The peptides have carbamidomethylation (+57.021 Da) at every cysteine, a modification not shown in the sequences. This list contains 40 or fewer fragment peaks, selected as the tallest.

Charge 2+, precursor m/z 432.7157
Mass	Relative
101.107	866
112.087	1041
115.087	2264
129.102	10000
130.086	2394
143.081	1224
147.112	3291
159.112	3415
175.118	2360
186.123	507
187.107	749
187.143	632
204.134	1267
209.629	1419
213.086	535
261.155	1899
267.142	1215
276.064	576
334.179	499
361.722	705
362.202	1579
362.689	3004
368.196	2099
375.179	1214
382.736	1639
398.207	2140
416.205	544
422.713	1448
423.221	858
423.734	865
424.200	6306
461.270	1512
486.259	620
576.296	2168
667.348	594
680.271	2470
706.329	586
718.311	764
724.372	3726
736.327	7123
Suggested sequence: KCDVTGGK
Est. probability: 99%
Chemical formula: C34H61N11O13S | Precursor error: -0.3 ppm | Bonds covered: 7 of 7 | Organism: Homo sapiens | Neutral mass: 863.417 Da
Fragment matches: y1-H2O (129.102), y7 (736.327), precursor-NH3 2+ (424.200), y1 (147.112), y1-NH3 (130.086), y6 (576.296), y3 (261.155), y4 (362.202), y5 (461.270), y2 (204.134), a1 (101.107), b7 (718.311), y2-NH3 (187.107), y2-H2O (186.123)

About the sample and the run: Taxon: Homo sapiens. The sample: material: primary fallopian tube epithelial cells. The peptides result from digestion with trypsin. Fragmentation was carried out by HCD.